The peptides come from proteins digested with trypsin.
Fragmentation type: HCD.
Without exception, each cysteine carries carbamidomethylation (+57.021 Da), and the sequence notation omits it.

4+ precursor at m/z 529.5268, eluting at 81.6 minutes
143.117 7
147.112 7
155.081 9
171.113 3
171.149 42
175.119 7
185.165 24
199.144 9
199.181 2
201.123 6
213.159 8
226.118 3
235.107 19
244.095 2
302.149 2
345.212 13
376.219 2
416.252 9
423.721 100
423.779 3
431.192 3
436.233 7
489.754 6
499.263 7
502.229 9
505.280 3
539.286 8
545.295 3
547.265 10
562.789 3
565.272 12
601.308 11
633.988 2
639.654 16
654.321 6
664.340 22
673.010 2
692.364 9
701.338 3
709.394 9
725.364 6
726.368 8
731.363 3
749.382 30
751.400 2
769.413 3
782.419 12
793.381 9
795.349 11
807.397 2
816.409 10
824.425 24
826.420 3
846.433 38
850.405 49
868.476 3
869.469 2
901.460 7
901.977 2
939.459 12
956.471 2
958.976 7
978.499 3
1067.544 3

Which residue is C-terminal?
Arginine, i.e. R.

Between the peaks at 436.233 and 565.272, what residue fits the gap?
A residue mass of 129.043, that of glutamate (E), matches the observed gap of 129.039.

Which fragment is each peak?
| m/z | ion |
|---|---|
| 175.119 | y(1) |
| 436.233 | y(3) |
| 565.272 | y(4) |
| 664.340 | y(5) |
| 793.381 | y(6) |
| 850.405 | y(7) |
| 978.499 | y(8) |
| 489.754 | y(8)²⁺ |
| 547.265 | y(9)²⁺ |
| 816.409 | y(14)²⁺ |
| 901.460 | y(16)²⁺ |
| 601.308 | y(16)³⁺ |
| 958.976 | y(17)²⁺ |
| 639.654 | y(17)³⁺ |
| 199.144 | b(2) |
| 701.338 | y(12)-NH3²⁺ |
| 807.397 | y(14)-H2O²⁺ |
| 171.149 | a(2) |

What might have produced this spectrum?
VVDGLGRPLDDKGEVENFR (confident)

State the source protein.
EscN/YscN/HrcN family type III secretion system ATPase (fliI, A0A150WV79, Bdellovibrio bacteriovorus), residues 107 to 125.

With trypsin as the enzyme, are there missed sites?
missed=1; after K12.

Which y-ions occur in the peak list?
y1, y3, y4, y5, y6, y7, y8, y9, y14, y16 and y17.